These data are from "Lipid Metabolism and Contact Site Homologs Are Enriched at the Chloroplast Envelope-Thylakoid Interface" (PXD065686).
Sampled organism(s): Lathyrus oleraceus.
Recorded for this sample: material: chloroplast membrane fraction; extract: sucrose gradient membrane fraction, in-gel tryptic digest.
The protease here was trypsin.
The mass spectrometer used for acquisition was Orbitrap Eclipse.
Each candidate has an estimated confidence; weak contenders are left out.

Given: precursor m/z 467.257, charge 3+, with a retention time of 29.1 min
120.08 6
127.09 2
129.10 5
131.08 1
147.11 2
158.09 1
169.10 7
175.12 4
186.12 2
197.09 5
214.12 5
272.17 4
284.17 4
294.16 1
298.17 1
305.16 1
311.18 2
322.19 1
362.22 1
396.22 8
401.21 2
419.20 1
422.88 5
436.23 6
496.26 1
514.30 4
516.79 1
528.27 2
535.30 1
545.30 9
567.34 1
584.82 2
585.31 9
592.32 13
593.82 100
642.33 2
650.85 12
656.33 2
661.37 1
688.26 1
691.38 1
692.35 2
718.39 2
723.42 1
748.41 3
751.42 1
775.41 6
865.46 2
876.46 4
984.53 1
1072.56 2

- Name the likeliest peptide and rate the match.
  1. VNPGRQGVGVNFR, 99%

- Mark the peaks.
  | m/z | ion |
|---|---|
| 120.08 | F immonium |
| 158.09 | y1-NH3 |
| 175.12 | y1 |
| 186.12 | a2 |
| 197.09 | b2-NH3 |
| 214.12 | b2 |
| 305.16 | y2-NH3 |
| 311.18 | internal-PGR |
| 322.19 | y2 |
| 396.22 | y11+++ |
| 419.20 | y3-NH3 |
| 436.23 | y3 |
| 496.26 | internal-PGRQG |
| 516.79 | y9++ |
| 535.30 | y4 |
| 545.30 | y10++ |
| 585.31 | y11-NH3++ |
| 592.32 | y5 |
| 593.82 | y11++ |
| 642.33 | y12-NH3++ |
| 650.85 | y12++ |
| 691.38 | y6 |
| 692.35 | b7-NH3 |
| 748.41 | y7 |
| 865.46 | b9 |
| 876.46 | y8 |
| 1072.56 | y10-NH3 |